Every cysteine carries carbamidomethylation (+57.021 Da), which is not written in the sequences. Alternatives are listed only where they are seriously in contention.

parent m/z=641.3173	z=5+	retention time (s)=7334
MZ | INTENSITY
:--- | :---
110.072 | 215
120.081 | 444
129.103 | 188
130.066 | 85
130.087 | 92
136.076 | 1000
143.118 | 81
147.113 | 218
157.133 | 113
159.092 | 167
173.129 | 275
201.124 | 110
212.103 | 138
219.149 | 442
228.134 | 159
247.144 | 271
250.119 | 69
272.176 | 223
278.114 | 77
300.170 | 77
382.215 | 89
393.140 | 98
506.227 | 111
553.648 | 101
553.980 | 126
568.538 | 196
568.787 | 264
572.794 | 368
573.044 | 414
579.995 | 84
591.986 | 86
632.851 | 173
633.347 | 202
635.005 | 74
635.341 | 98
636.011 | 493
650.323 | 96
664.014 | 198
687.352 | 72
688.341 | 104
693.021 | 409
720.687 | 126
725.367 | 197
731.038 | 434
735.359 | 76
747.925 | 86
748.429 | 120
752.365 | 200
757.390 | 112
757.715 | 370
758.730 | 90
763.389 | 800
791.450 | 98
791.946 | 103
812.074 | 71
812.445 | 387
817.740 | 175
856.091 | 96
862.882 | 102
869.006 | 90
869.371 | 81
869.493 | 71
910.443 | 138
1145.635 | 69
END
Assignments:
mz,ion
110.072,Imm-H
120.081,Imm-F
129.103,y1-H2O
130.087,y1-NH3
136.076,Imm-Y
147.113,y1
212.103,int PN
219.149,a2
228.134,int IN
247.144,b2
250.119,int NY-CO
278.114,int NY
393.140,int NYD
506.227,int INYD
553.648,y14^3+
553.980,y14^3+ iso1
591.986,y15^3+
635.005,y16^3+
635.341,y16^3+ iso1
664.014,y17^3+
693.021,y18^3+
731.038,y19^3+
748.429,y13^2+
752.365,b6
763.389,y20^3+
817.740,y21^3+
856.091,y22^3+
910.443,y23^3+
Proposed sequence: FVINYDYPNSSEDYVHRIGRTARSTNK 0.99
PTMs: none | Elemental formula: C140H212N42O45 | Protein: Probable ATP-dependent RNA helicase DDX17 (DDX17, Q92841) | Taxon: Homo sapiens | Residues whose order the peaks leave open: F1-V2, I3-N4, V15-N26

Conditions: Sample organism: Homo sapiens. Sample conditions: method: Q Exactive, LC-MS/MS. Protease: trypsin. Dissociation method: HCD.